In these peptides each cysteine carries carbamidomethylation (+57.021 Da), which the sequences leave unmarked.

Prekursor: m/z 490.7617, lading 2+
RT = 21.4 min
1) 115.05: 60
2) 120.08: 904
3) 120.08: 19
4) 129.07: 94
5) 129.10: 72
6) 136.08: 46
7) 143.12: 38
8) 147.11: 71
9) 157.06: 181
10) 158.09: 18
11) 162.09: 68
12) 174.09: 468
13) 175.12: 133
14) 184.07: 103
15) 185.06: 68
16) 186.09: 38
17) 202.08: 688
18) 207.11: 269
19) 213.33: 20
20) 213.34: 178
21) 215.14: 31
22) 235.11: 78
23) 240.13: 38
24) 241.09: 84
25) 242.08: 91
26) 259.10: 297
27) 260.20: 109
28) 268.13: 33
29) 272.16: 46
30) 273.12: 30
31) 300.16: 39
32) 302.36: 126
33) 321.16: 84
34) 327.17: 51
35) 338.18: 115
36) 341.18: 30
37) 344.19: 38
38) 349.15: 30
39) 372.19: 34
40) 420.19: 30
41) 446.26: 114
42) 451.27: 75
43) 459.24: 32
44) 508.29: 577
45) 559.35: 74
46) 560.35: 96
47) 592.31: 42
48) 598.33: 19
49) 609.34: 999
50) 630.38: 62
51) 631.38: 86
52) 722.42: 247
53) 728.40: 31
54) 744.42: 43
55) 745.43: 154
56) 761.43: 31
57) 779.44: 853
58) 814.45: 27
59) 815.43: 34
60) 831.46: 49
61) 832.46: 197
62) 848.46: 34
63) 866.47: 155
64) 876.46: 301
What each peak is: 175.12 (y1) | 338.18 (y2) | 451.27 (y3) | 508.29 (y4) | 609.34 (y5) | 722.42 (y6) | 779.44 (y7) | 866.47 (y8) | 202.08 (b2) | 259.10 (b3) | 372.19 (b4) | 158.09 (y1-NH3) | 321.16 (y2-NH3) | 592.31 (y5-NH3) | 761.43 (y7-H2O) | 848.46 (y8-H2O) | 184.07 (b2-H2O) | 185.06 (b2-NH3) | 241.09 (b3-H2O) | 242.08 (b3-NH3) | 174.09 (a2) | 344.19 (a4) | 215.14 (internal LT) | 272.16 (internal GLT) | 136.08 (Imm-Y)
Candidate sequences:
  NSGLTGLYR (0.99)
Monoisotopic mass: 979.5087 Da | Error: +0.2 ppm | Explained intensity: 58% | Cleavages seen: 8 of 8 | Residues the ladder does not order: none
Likely also present: FSNAIGEIK/2 at m/z 489.77, with 147.11 (y1) | 235.11 (b2) | 260.20 (y2) | 349.15 (b3) | 420.19 (b4) | 446.26 (y4) | 559.35 (y5) | 630.38 (y6) | 744.42 (y7) | 831.46 (y8)

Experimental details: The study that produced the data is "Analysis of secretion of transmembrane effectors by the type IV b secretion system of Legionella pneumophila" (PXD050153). Source species: Legionella pneumophila. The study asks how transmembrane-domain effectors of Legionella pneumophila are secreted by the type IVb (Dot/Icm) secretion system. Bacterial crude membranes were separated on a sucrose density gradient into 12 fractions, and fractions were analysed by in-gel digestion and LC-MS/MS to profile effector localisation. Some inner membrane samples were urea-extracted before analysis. For digestion, trypsin was used. Acquisition details: instrument Q Exactive, fragmentation HCD.